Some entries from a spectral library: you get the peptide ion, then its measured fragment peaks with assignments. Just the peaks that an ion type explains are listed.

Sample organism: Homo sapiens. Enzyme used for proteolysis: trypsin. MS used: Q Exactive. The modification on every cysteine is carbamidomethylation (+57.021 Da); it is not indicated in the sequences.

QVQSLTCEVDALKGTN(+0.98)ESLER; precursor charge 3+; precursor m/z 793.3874
BEGIN PEAKS
1822.844,999 y16
906.415,686 y8
1034.512,478 y9
2022.967,452 y18
2151.017,420 y19
2133.999,412 y19-NH3
1935.935,245 y17
200.139,184 a2
633.325,155 y5
1333.666,133 y12
861.410,127 y15++
339.166,118 b3-NH3
2004.942,115 y18-H2O
228.134,97 b2
1218.641,75 y11
1147.602,75 y10
2133.018,74 y19-H2O
175.119,70 y1
640.333,68 b6-NH3
210.124,68 b2-H2O
903.431,66 y16-NH3++
426.199,56 b4-NH3
1432.721,54 y13
445.206,53 y8-NH3++
504.277,52 y4
1326.640,48 b12-H2O
211.107,48 b2-NH3
1142.520,42 b10-H2O
748.344,41 y6
338.182,39 b3-H2O
END PEAKS
Assignment confidence: 0.99